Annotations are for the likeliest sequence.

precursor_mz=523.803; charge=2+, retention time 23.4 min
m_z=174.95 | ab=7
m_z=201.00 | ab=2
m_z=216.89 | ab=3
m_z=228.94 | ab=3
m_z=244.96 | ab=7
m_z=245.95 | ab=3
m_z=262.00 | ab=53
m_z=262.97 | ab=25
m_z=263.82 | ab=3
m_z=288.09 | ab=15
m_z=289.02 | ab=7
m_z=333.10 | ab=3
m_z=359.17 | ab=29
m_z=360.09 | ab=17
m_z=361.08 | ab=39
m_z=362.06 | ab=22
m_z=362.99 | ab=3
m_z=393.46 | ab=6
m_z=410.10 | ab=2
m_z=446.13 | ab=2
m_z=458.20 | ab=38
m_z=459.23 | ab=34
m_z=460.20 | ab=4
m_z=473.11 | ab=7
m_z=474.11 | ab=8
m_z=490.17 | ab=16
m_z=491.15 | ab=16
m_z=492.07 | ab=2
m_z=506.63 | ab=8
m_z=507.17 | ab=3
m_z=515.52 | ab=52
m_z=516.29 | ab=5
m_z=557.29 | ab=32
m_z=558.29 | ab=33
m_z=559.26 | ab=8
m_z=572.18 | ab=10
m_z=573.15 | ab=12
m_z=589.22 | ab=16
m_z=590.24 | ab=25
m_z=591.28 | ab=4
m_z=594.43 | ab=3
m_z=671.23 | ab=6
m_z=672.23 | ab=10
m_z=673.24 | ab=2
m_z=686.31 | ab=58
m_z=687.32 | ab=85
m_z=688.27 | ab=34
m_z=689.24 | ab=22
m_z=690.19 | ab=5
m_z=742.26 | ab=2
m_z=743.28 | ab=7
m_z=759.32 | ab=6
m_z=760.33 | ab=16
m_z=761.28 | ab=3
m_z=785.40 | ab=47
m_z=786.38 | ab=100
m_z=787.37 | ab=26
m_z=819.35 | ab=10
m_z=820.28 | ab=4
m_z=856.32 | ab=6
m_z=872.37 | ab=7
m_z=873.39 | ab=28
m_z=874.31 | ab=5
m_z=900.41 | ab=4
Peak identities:
174.95,y1
288.09,y2
359.17,y3
786.38,y7
446.13,b4
759.32,b7
872.37,b8
671.23,b6-NH3
742.26,b7-NH3
787.37,y7 isotope
Possible sequences:
* FLGQLEAIR - 80%
* anything else - 20%
Precursor neutral mass: 1045.591 Da

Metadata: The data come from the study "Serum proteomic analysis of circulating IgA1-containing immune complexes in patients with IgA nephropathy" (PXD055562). The analysed material came from Homo sapiens. Conditions of this sample: material: blood serum; extract: monomeric IgA1 fraction. The protease here was trypsin. Analysis was carried out on LTQ Orbitrap Velos. Fragment tolerance: 0.5 m/z.